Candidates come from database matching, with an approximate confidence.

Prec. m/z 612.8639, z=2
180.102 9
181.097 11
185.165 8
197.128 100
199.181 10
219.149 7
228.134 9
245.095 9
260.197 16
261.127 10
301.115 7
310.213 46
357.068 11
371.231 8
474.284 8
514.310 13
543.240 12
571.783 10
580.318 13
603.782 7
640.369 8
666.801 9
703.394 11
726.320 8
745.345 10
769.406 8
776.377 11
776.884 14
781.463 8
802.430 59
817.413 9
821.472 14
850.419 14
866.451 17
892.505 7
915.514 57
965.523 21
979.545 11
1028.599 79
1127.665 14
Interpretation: PVLLGENIEIK (prob. 99%)
Modifications: none; Molecular formula: C56H97N13O17; Theoretical neutral mass: 1223.7125 Da; Precursor mass error: +0.6 ppm; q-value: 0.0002; Protein: Uncharacterized protein (CT1900, Q8KB89); Residues: 130-140; Protein's organism: Chlorobaculum tepidum; Residues whose order the peaks leave open: G5-E9, I10-K11
Assigned peaks: [(260.197, "y2"), (802.430, "y7"), (915.514, "y8"), (1028.599, "y9"), (1127.665, "y10"), (197.128, "b2"), (310.213, "b3"), (965.523, "b9"), (371.231, "y3-H2O"), (228.134, "int. NI"), (301.115, "int. GEN")]

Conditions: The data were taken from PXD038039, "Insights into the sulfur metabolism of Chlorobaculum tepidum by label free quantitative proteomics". Sample origin: Chlorobaculum tepidum TLS. The sample: material: whole cell lysate; time: 40 hours post incubation. The protease used was trypsin. For these spectra the fragmentation method was HCD.